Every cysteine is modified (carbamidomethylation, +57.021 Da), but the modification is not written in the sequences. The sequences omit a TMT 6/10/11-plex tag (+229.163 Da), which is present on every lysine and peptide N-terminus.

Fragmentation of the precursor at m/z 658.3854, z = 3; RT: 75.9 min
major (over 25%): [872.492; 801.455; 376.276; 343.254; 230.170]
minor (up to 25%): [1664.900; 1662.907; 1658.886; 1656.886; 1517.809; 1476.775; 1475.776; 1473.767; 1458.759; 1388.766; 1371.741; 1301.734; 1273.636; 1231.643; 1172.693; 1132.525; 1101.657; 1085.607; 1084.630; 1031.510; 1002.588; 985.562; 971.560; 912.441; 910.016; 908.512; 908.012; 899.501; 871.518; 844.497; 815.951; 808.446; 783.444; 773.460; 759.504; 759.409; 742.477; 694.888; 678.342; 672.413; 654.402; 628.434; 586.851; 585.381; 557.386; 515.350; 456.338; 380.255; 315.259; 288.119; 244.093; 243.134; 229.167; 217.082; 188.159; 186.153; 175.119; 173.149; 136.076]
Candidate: LLESEAVNENLRK - 0.99
Molecular formula: C80[13C]8H151N21[15N]2O27
Calculated mass: 1972.1359 Da
Taxon: Mus musculus
Annotation:
  217.082 int. ES
  230.170 tag ion
  243.134 int. LE
  244.093 int. NE
  288.119 int. SEA
  315.259 a1
  343.254 b1
  376.276 y1
  380.255 y4^2
  456.338 b2
  515.350 y2-17
  557.386 a3
  585.381 b3
  586.851 y8^2
  628.434 y3-17
  654.402 b4-18
  672.413 b4
  694.888 y10^2
  742.477 y4-17
  759.409 y11^2
  759.504 y4
  773.460 a5
  783.444 b5-18
  801.455 b5
  815.951 y12^2
  844.497 a6
  871.518 y5-17
  872.492 b6
  971.560 b7
  985.562 y6-17
  1002.588 y6
  1084.630 y7-17
  1085.607 b8
  1101.657 y7
  1172.693 y8
  1301.734 y9
  1371.741 y10-17
  1388.766 y10
  1517.809 y11

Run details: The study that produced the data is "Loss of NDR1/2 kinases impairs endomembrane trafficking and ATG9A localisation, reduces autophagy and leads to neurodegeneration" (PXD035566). Sample from Mus musculus. Sample conditions: strain: C57BL/6J background; material: hippocampus; time: postnatal day 20; extract: total proteome (phospho-enrichment flow-through), high-pH reversed-phase fraction; tmt mix: 5 control and 5 Ndr1/2 double knockout hippocampi; fraction: high-pH fraction 4. The protein sample was treated with trypsin for digestion. Recorded with HCD fragmentation (instrument: Orbitrap Eclipse).